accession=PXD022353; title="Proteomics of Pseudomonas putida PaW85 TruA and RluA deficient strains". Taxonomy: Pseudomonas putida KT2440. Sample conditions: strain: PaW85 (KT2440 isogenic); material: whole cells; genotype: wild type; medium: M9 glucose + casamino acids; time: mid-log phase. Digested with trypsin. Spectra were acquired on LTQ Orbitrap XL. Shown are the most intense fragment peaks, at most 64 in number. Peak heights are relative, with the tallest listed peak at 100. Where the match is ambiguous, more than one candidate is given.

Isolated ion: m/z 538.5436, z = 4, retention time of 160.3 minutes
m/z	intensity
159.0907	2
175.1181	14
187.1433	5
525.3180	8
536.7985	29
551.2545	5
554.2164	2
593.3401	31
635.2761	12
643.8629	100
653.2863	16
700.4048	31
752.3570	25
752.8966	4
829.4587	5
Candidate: ADEHTVVITLSRPEAPFLR
Estimated probability: 90%
Modifications: none; Error: -1.4 ppm; Source protein: Dipeptide ABC transporter-periplasmic binding protein (dppA-I, Q88PG8); Position in protein: 166-184; Precursor neutral mass: 2150.145 Da
Peaks accounted for:
159.0907	2	?
175.1181	14	y1
187.1433	5	?
525.3180	8	?
536.7985	29	y9 2+
551.2545	5	?
554.2164	2	b5
593.3401	31	y10 2+
635.2761	12	b6-H2O
643.8629	100	y11 2+
653.2863	16	b6
700.4048	31	y12 2+
752.3570	25	b7
752.8966	4	?
829.4587	5	y7